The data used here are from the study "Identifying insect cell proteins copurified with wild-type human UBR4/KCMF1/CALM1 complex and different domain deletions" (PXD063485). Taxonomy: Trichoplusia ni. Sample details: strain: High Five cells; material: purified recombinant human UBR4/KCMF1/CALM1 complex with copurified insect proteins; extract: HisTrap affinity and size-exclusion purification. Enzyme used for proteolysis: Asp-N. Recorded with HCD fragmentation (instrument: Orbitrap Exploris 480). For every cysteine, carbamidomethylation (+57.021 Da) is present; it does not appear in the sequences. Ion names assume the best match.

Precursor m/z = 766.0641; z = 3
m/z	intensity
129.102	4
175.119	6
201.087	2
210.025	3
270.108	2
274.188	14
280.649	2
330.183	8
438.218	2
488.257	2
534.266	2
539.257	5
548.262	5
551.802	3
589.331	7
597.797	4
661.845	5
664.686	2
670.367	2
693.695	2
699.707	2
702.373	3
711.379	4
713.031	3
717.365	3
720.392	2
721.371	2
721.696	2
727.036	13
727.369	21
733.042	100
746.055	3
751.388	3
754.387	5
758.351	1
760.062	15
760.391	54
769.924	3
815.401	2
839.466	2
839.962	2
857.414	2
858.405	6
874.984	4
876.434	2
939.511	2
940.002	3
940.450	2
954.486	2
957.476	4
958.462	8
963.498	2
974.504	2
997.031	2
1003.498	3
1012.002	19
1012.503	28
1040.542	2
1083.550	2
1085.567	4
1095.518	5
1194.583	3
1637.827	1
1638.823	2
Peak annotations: 201.087 = b2, 270.108 = b3-H2O, 274.188 = y2, 330.183 = y5++, 438.218 = y7++, 539.257 = b10-H2O++, 548.262 = b10++, 551.802 = y9++, 597.797 = b11++, 661.845 = b12++, 702.373 = b13-H2O++, 711.379 = b13++, 720.392 = y12++, 760.062 = p-H2O+++, 760.391 = p-NH3+++, 769.924 = y13++, 839.466 = y14-NH3++, 839.962 = y14-NH3++ isotope, 857.414 = b8, 858.405 = y7-NH3, 874.984 = y15-NH3++, 876.434 = b16++, 940.450 = b9-H2O, 954.486 = b17++, 957.476 = y8-NH3, 958.462 = b9, 974.504 = y8, 1012.002 = b18++, 1012.503 = b18++ isotope, 1083.550 = y19-NH3++, 1085.567 = y9-NH3, 1095.518 = b10, 1194.583 = b11, 1637.827 = b15, 1638.823 = b15 isotope
Candidates, best first:
- [Acetyl]-ASSNEARVTHVKVSENRDRV (firm, 99%)
Matched intensity: 53%; Precursor neutral mass: 2295.170 Da